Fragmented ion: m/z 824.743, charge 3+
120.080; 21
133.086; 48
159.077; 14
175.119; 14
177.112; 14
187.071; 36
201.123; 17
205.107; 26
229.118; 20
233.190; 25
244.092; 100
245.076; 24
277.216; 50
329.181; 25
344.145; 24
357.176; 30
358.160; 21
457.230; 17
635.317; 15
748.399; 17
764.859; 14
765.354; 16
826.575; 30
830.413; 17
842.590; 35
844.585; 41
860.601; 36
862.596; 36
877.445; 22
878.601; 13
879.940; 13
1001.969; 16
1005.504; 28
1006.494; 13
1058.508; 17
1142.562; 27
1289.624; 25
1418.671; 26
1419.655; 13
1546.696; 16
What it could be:
  DAGLLDEVIQEFHQELVETMR, 99%
Modifications: none
Chemical formula: C107H170N28O37S
Monoisotopic mass: 2471.2002 Da
Bonds covered: 14 of 20
Source protein: Glucocorticoid modulatory element-binding protein 2 (GMEB2, Q9UKD1)
Protein positions: 242-262
Observed mass: 2471.207 Da
Order taken from the database: D1-A2, D6-E7, I9-Q10, V17-M20
Matched peaks: 120.080 (F immonium) | 159.077 (a(2)) | 175.119 (y(1)) | 187.071 (b(2)) | 201.123 (int. LD-CO) | 229.118 (int. LD) | 244.092 (b(3)) | 245.076 (int. DE) | 329.181 (a(4)) | 344.145 (int. DEV) | 357.176 (b(4)) | 358.160 (int. LDE) | 457.230 (int. LDEV) | 635.317 (y(5)) | 748.399 (y(6)) | 764.859 (y(12)-H2O^2) | 765.354 (y(12)-NH3^2) | 830.413 (y(13)^2) | 877.445 (y(7)) | 879.940 (y(14)^2) | 1001.969 (y(16)^2) | 1005.504 (y(8)) | 1058.508 (y(17)^2) | 1142.562 (y(9)) | 1289.624 (y(10)) | 1418.671 (y(11))

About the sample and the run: Sample species: Homo sapiens. Protease for the digest: trypsin. Fragmentation by HCD.